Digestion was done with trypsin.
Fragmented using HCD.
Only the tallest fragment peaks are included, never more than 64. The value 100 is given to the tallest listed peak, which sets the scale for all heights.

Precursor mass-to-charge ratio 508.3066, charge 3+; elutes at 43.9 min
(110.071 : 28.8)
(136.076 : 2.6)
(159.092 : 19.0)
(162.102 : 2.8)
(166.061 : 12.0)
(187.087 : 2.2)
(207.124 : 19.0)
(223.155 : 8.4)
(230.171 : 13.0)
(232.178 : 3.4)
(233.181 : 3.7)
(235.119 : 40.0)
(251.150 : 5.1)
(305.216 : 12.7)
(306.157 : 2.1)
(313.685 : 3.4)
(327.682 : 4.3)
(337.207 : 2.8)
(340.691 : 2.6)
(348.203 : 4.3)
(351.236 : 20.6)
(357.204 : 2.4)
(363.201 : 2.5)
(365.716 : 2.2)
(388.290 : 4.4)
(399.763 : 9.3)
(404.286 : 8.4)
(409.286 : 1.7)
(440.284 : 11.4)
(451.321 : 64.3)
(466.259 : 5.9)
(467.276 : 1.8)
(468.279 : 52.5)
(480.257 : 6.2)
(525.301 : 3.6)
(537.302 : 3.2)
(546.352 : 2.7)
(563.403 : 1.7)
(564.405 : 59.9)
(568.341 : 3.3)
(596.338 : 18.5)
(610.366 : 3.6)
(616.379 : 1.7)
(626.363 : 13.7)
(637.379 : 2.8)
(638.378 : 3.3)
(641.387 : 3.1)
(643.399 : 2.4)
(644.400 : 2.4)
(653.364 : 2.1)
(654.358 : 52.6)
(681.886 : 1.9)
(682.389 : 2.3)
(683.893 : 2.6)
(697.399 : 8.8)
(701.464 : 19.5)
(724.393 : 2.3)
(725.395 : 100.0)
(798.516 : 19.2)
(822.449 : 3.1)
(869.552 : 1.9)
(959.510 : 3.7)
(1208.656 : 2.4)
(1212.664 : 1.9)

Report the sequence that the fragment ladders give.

The 3+ precursor ion, m/z 508.3066, has neutral mass 1521.898 Da.

y ladder, read from the C-terminal end, beginning with water plus a proton (19.018):
y1 451.321: +432.303 = K(+304.21)
y2 564.405: +113.084 = L/I
y3 701.464: +137.059 = H
y4 798.516: +97.052 = P
y5 869.552: +71.036 = A
What is left from the last y ion to MH+: 653.35 = a gap, perhaps W + Y, after taking off the terminal +304.21

Reading the b ions from the N-terminus, with a proton (1.007) as the start:
b1 468.279: +467.272 = Y with the terminal +304.21
b2 654.358: +186.079 = W
b3 725.395: +71.037 = A
b4 822.449: +97.054 = P
b5 959.510: +137.061 = H
From the final b ion to the full peptide (MH+, water subtracted): 545.38 = a gap, perhaps K(+304.21) + L/I

For the matched peptide, [+304.2071]-YWAPHIK[+304.2071], the calculated mass is 1521.895 Da. Telling L from I takes more than these masses.

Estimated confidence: near certain, 99%
Assignments: 110.07 is immonium H, 136.08 is immonium Y, 159.09 is immonium W, 207.12 is int. PH-CO, 223.16 is int. HI-CO, 235.12 is int. PH, 251.15 is int. HI, 305.22 is cleaved tag, 306.16 is int. APH, 348.20 is int. PHI, 351.24 is y(3)++, 399.76 is y(4)++, 440.28 is a(1)+, 451.32 is y(1)+, 468.28 is b(1)+, 480.26 is b(5)++, 564.41 is y(2)+, 626.36 is a(2)+, 654.36 is b(2)+, 697.40 is a(3)+, 701.46 is y(3)+, 725.40 is b(3)+, 798.52 is y(4)+, 822.45 is b(4)+, 869.55 is y(5)+, 959.51 is b(5)+